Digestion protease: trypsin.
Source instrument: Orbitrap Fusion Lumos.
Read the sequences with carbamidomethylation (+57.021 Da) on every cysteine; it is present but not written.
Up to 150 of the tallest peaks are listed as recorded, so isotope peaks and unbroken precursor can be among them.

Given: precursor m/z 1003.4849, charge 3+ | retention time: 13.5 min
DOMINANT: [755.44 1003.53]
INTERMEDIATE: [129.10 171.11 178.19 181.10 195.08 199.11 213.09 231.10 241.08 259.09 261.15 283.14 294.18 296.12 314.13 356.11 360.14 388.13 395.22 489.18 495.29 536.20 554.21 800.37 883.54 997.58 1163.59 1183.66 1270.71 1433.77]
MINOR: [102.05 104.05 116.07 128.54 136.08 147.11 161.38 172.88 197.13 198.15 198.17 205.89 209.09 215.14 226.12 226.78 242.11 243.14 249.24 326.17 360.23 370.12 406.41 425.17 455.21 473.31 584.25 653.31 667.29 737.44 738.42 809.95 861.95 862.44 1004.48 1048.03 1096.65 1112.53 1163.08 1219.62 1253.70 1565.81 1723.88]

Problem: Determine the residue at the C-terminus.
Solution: That is lysine (K).

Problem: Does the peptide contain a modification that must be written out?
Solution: No modification to report.

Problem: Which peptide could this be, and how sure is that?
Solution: EEDPTLTEEEISAMYSSVNKPGQLVNK, 99%

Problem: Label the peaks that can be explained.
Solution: 102.05 a1, 104.05 Imm-M, 129.10 y1-H2O, 136.08 Imm-Y, 147.11 y1, 171.11 int(PT-CO), 181.10 int(PT-H2O), 197.13 int(TL-H2O), 199.11 int(PT), 213.09 int(DP), 215.14 int(TL), 231.10 a2, 241.08 b2-H2O, 259.09 b2, 261.15 y2, 283.14 int(PGQ), 296.12 int(DPT-H2O), 314.13 int(DPT), 356.11 b3-H2O, 360.14 int(TEE), 360.23 y3, 370.12 int(EEE-H2O), 388.13 int(EEE), 473.31 y4, 489.18 int(TEEE), 495.29 int(PGQLV), 554.21 b5-H2O, 667.29 b6-H2O, 738.42 y7-NH3, 755.44 y7, 861.95 y16++, 862.44 y16++ iso1, 883.54 y8, 997.58 y9, 1096.65 y10, 1183.66 y11, 1253.70 y12-NH3, 1270.71 y12, 1433.77 y13

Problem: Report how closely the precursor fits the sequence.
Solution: The computed m/z is 1003.4850; the error is therefore -0.1 ppm.

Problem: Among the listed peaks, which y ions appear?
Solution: y1, y2, y3, y4, y7, y8, y9, y10, y11, y12, y13 and y16.